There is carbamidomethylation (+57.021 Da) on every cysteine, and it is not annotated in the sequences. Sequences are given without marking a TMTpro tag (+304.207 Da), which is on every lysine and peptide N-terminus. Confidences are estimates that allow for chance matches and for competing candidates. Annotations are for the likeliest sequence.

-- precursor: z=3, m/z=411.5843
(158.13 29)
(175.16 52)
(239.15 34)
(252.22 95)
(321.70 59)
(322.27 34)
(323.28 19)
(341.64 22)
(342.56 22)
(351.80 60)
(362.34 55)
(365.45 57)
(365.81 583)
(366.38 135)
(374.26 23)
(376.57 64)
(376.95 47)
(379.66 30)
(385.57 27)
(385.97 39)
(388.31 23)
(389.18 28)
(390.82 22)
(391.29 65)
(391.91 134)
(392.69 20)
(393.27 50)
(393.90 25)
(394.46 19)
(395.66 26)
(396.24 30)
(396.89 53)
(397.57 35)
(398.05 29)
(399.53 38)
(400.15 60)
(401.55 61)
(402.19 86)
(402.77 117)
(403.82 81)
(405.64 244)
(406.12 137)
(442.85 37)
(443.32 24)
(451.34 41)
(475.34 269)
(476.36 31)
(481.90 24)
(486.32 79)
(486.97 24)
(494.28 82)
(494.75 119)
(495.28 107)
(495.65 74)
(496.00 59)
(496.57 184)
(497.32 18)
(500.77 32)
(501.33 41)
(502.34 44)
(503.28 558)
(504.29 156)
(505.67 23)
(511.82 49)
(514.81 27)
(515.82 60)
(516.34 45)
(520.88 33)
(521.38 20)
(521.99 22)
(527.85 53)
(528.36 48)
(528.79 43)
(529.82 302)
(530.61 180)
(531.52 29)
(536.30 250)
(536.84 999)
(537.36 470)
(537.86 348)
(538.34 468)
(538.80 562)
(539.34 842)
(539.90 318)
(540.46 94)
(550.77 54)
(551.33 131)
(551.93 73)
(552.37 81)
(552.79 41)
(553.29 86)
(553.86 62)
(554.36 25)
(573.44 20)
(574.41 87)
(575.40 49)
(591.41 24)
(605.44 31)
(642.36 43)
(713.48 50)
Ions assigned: y4 (406.12), y5 +P (503.28), y5²⁺ (252.22), b1 +G (362.34), b2 +L (475.34), b3 +V (574.41), b4²⁺ +R (365.81), b8²⁺ (529.82), b2 iso1 (476.36), y5 iso1 (504.29)
Leading candidate: GLVRPGSSR
Confidence in the match: firm
Modifications: only the fixed ones
Calculated monoisotopic mass: 1231.7322 Da
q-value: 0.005

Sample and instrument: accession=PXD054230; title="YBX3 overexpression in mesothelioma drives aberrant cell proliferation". The sample under study is from Homo sapiens. The study examines changes in RNA-binding proteins in malignant pleural mesothelioma using orthogonal organic phase separation (OOPS). Interfaces (RNA-bound proteins) and inputs (total proteome) of three patient-derived mesothelioma cell lines and healthy primary control cells grown under standard conditions were TMT-multiplexed and analysed, with each deposited result covering all cell lines. Experimental condition: material: cultured cells; mixed conditions: mesothelioma patient-derived cell lines 7T, 8T, 13T and healthy primary control cells. enzyme=trypsin. Fragmentation was carried out by CID, with Orbitrap Fusion Lumos as the instrument. Fragment m/z values are accurate only to about 0.5.